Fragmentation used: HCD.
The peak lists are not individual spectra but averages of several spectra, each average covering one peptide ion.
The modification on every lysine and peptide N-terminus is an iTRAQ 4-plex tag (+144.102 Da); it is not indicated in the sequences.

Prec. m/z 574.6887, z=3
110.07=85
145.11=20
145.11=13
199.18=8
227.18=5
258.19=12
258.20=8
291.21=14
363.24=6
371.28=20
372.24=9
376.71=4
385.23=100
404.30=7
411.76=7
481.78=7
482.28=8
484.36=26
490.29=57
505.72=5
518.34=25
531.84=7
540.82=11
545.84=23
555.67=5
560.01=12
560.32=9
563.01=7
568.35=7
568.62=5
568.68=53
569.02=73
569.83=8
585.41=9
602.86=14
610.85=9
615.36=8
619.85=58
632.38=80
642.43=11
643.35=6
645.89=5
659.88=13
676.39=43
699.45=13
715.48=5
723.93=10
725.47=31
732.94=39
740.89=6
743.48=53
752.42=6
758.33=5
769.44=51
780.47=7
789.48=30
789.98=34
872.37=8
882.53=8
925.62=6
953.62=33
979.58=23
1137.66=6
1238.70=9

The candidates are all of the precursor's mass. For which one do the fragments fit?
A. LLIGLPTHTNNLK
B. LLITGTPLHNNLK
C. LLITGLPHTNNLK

B fits best.

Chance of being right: 99%
Marked peaks: imm. H = 110.07, intact tag = 145.11, internal-LI-28 = 199.18, internal-LI = 227.18, b1 = 258.19, y1 = 291.21, b2 = 371.28, y5-17(2+) = 376.71, y5(2+) = 385.23, y2 = 404.30, y7-17(2+) = 481.78, y7-17(2+) M+1 = 482.28, b3 = 484.36, y7(2+) = 490.29, y3 = 518.34, y8(2+) = 540.82, b9(2+) = 545.84, y9-18(2+) = 560.32, parent-18(3+) = 568.68, parent-17(3+) = 569.02, b4 = 585.41, b10(2+) = 602.86, y10-18(2+) = 610.85, y4-17 = 615.36, y10(2+) = 619.85, y4 = 632.38, b5 = 642.43, b11(2+) = 659.88, y11(2+) = 676.39, a6 = 715.48, y12-18(2+) = 723.93, b6-18 = 725.47, y12(2+) = 732.94, b6 = 743.48, y5-17 = 752.42, y5 = 769.44, y6 = 882.53, a8 = 925.62, b8 = 953.62, y7 = 979.58, y9 = 1137.66, y10 = 1238.70